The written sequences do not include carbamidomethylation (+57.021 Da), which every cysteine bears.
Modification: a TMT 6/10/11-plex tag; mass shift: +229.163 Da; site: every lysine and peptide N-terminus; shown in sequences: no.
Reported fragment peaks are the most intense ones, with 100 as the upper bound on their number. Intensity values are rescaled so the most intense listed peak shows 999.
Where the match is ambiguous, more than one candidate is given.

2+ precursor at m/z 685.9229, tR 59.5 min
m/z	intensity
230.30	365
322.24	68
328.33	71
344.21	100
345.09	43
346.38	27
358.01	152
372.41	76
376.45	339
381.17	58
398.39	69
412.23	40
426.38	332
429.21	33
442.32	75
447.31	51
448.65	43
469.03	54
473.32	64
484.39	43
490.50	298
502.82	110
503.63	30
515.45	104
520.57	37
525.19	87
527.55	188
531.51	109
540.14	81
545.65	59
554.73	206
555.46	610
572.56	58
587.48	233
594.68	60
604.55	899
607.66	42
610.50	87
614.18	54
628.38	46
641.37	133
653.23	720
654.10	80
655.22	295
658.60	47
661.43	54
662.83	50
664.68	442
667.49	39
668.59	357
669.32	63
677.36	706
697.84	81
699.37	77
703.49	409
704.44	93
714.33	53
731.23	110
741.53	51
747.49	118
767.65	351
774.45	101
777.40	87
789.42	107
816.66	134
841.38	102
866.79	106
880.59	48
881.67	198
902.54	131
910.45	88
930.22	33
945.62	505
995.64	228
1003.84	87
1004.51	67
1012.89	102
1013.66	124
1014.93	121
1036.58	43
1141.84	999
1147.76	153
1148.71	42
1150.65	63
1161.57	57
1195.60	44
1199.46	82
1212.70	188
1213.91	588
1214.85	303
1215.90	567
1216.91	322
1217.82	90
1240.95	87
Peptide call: PVEIVNNK (99%)
PTMs: only the fixed ones | Formula: C56[13C]8H109N13[15N]2O17 | Calculated mass: 1369.8335 Da | Mass error: -1.6 ppm | Share of listed intensity explained: 38% | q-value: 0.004 | From protein: Calsequestrin-2 (Casq2, O09161) | Organism: Mus musculus | Precursor neutral mass: 1369.831 Da | Peptide ends: one end was not made by the enzyme | Residues the ladder does not order: P1-V2
Labelled peaks: y1 = 376.45, a2 = 398.39, b2 = 426.38, y2 = 490.50, a3 = 527.55, b3 = 555.46, y3-NH3 = 587.48, y3 = 604.55, b4 = 668.59, prec-H2O^2 = 677.36, y4 = 703.49, y4 M+1 = 704.44, b5 = 767.65, y5 = 816.66, b6 = 881.67, y6 = 945.62, b7 = 995.64

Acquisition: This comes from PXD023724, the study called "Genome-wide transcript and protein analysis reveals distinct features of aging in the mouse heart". Species sampled: Mus musculus. Recorded for this sample: strain: Diversity Outbred; material: heart; mixed in run: 10 mice of ages 6, 12 and 18 months, both sexes. Proteins were proteolysed with trypsin. Measured on Orbitrap Fusion (CID). Fragment m/z values are accurate only to about 0.5.